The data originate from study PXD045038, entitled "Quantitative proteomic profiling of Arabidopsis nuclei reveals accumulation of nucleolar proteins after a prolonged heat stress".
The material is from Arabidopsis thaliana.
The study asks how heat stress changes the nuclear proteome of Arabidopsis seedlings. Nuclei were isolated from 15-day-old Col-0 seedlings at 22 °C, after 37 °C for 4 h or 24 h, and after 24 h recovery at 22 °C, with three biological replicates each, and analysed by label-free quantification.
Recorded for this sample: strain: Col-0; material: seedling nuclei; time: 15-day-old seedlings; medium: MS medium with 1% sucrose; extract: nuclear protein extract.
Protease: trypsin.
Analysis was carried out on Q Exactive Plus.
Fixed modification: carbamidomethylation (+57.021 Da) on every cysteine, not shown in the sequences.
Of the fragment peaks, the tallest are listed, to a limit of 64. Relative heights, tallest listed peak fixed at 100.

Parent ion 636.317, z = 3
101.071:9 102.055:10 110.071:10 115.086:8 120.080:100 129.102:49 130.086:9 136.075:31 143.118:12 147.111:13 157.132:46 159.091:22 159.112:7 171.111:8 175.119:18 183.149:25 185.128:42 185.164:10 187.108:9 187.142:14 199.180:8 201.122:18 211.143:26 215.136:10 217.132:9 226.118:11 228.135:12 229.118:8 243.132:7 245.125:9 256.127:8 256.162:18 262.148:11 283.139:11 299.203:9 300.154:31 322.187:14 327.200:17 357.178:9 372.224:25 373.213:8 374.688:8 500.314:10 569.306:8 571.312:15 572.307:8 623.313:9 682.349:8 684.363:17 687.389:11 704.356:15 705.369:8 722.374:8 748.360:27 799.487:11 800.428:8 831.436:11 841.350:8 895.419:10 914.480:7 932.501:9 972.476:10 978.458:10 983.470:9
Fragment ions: y1 +R 175.12; y2 +S 262.15; y6 748.36; y6^2+ 374.69; y7 +F 895.42; b2 +AL 185.13; b3 +D 300.15; y2-17 245.13; y6-64 684.36; y7-64 831.44; a2 157.13; int. GPQ 283.14; immonium Q 101.07; immonium E 102.06; immonium F 120.08
Candidates, best first:
1. ALDLGPQGIM(ox)FPM(ox)IESR (0.90)
Mods: oxidation on M10 and oxidation on M13; Monoisotopic mass: 1905.9329 Da; Cleavages seen: 6 of 16; Neutral mass: 1905.929 Da; Residues whose order the peaks leave open: A1-L2, L4-M10, P12-E15
Probably mixed in: LAAAILGGVDNIWIKPGAK/3 at m/z 636.38, with y1 147.11; b3 256.16; b4 327.20; y4 372.22; y5 500.31